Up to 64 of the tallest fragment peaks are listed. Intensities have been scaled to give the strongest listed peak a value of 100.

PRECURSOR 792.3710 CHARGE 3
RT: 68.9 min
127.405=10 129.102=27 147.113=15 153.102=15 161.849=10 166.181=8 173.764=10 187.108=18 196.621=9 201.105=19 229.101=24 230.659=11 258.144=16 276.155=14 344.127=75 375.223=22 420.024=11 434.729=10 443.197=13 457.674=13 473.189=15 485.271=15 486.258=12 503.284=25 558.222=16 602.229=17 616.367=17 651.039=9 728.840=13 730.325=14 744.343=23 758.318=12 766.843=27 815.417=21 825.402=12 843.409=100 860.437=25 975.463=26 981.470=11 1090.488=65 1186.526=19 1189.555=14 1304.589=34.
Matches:
1. LKEDEEVPMDVDDDEIQVEK (90%)
Mods: none
Elemental formula: C99H159N23O42S
Precursor error: +7.5 ppm
Bond coverage: 13 of 19
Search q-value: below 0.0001
Protein: Midasin (LOC113494871, A0A7E5VLK3)
Protein positions: 4993-5012
Organism: Trichoplusia ni
Precursor neutral mass: 2374.091 Da
Order not fixed by the main ion series: L1-D4, P8-M9, D14-E15
Peak labels: y1-H2O+ = 129.10 | y1+ = 147.11 | internal PM-CO = 201.11 | internal PM = 229.10 | y2-H2O+ = 258.14 | y2+ = 276.16 | internal PMD = 344.13 | y3+ = 375.22 | internal VPMD = 443.20 | internal DEEV = 473.19 | y4-H2O+ = 485.27 | b4+ = 486.26 | y4+ = 503.28 | internal PMDVD = 558.22 | y5+ = 616.37 | b6+ = 744.34 | y13++ = 766.84 | a7+ = 815.42 | b7-H2O+ = 825.40 | b7+ = 843.41 | y7+ = 860.44 | y8+ = 975.46 | y9+ = 1090.49 | b10+ = 1186.53 | y10+ = 1189.56 | y11+ = 1304.59

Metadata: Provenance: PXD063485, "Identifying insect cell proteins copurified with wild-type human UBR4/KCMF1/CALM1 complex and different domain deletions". Species of origin: Trichoplusia ni. Sample conditions: strain: High Five cells; material: purified recombinant human UBR4/KCMF1/CALM1 complex with copurified insect proteins; extract: HisTrap affinity and size-exclusion purification. Digestion was done with trypsin. The mass spectrometer used was Orbitrap Exploris 480, with HCD as the fragmentation method.